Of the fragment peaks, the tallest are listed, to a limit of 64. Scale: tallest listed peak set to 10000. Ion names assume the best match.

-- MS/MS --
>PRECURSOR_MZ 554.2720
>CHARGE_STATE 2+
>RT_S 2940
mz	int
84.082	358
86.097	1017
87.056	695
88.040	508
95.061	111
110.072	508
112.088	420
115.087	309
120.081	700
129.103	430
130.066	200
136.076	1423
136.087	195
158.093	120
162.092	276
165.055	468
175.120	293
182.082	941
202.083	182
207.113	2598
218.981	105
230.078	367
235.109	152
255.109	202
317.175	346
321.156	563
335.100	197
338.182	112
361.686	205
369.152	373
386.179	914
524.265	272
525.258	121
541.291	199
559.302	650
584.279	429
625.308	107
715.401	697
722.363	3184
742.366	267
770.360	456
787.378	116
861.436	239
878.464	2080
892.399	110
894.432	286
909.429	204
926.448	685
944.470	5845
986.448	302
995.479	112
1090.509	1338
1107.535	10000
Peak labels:
87.06	a1
88.04	imm D
112.09	imm R-NH3
136.08	imm Y
182.08	y1
202.08	a2
230.08	b2
321.16	y2-NH3
338.18	y2
361.69	y5++
369.15	b3-NH3
386.18	b3
524.27	y3
541.29	internal-RPTW
584.28	b5
625.31	y4
722.36	y5
742.37	a6
770.36	b6
861.44	y6-NH3
878.46	y6
909.43	b7-NH3
1107.54	precursor
Peptide: NDRPTWRY (99%)
Calculated monoisotopic mass: 1106.5257 Da
Mass error: +3.3 ppm
Share of listed intensity explained: 56%
Backbone bonds with an ion: 6 of 7
Protein match: Teneurin-2 (TENM2, Q9NT68)
Protein positions: 2217-2224
Organism: Homo sapiens
Measured neutral mass: 1106.529 Da
Residues the ladder does not order: N1-D2

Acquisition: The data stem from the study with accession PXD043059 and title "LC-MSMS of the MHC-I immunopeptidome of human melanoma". Biological source: Homo sapiens. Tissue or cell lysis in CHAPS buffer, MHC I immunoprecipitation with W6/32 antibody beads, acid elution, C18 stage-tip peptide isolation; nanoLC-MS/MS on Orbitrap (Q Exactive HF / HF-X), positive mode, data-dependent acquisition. Sample conditions: extract: MHC class I immunoprecipitated peptides. No protease was used to prepare these peptides.